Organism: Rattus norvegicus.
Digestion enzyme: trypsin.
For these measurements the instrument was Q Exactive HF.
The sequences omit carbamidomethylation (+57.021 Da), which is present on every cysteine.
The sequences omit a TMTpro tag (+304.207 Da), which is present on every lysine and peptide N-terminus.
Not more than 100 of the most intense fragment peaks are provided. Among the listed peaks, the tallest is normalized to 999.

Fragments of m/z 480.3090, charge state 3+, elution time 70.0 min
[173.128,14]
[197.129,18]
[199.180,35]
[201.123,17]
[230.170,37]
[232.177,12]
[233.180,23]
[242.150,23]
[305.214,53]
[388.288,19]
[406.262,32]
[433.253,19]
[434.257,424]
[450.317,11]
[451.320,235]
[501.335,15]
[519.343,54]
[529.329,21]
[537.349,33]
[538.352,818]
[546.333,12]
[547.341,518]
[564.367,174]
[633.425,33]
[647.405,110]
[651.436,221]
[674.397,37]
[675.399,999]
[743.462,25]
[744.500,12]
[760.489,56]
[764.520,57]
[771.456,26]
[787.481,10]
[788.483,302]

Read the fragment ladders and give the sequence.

The neutral mass of the precursor (m/z 480.3090, 3+) is 1437.905 Da.

The y series goes from the C-terminus, and its starting value is water plus a proton (19.018):
y1 451.320: +432.302 = K(+304.21)
y2 538.352: +87.032 = S
y3 651.436: +113.084 = L/I
y4 764.520: +113.084 = L/I
What is left from the last y ion to MH+: 674.39 = a gap, left open

Beginning at a proton (1.007), read the b ions from the N-terminus:
b1 434.257: +433.250 = E with the terminal +304.21
b2 547.341: +113.084 = L/I
b3 675.399: +128.058 = Q
b4 788.483: +113.084 = L/I
Delta (MH+ - H2O - last b): 632.42 = a gap, left open

We match the spectrum to ELQLLSK, calculated mass 1437.905 Da. Telling L from I takes more than these masses.

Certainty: 99%
Interpreted peaks:
* 675.399 = b3
* 538.352 = y2
* 547.341 = b2
* 434.257 = b1
* 788.483 = b4
* 451.320 = y1
* 651.436 = y3
* 647.405 = a3
* 764.520 = y4
* 760.489 = a4
* 519.343 = a2
* 305.214 = whole tag
* 633.425 = y3-H2O
* 406.262 = a1
* 771.456 = b4-NH3
* 242.150 = internal LQ
* 529.329 = b2-H2O
* 201.123 = internal LS
* 173.128 = internal LS-CO